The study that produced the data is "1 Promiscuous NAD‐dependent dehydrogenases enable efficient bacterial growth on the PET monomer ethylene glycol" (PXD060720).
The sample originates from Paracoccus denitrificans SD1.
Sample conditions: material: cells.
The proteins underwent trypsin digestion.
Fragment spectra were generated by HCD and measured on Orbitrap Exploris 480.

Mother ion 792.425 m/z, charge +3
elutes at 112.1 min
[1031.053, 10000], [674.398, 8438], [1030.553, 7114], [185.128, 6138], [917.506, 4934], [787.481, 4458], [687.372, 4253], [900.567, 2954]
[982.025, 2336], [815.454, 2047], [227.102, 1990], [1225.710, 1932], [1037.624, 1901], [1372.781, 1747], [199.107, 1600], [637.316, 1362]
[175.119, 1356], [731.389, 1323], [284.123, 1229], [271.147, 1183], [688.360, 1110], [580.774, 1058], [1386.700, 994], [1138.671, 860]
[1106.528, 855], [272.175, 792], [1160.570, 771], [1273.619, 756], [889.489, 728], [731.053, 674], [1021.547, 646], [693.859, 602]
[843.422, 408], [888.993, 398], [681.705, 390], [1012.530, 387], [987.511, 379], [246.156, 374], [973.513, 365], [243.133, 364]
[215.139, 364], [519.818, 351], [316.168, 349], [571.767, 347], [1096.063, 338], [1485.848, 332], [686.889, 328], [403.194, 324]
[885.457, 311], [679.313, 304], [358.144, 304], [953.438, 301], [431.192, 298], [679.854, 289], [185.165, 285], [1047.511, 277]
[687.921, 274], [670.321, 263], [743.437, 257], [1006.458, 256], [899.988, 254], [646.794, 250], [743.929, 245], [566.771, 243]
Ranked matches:
1. LAMPEGFGSLFSTHLLPAFIAR | confident, 99%
Mods: none; Chemical formula: C112H171N27O28S; Monoisotopic mass: 2374.2508 Da; Order not fixed by the main ion series: L1-A2, G8-S9, P17-I20
Ion assignments: y1 (175.119); b2 (185.128); internal PE-CO (199.107); internal PE (227.102); y2 (246.156); internal PEG (284.123); b3 (316.168); internal MPE (358.144); internal PEGF (431.192); y6 (674.398); y12++ (686.889); y19+++ (687.372); y20+++ (731.053); y20+++ isotope (731.389); y13++ (743.437); y7 (787.481); y15++ (815.454); y16++ (888.993); y16++ isotope (889.489); y8 (900.567); y17++ (917.506); y18-NH3++ (973.513); y18++ (982.025); y19-H2O++ (1021.547); y19++ (1030.553); y19++ isotope (1031.053); y9 (1037.624); y20++ (1096.063); y10 (1138.671); y11 (1225.710); y12 (1372.781); y13 (1485.848)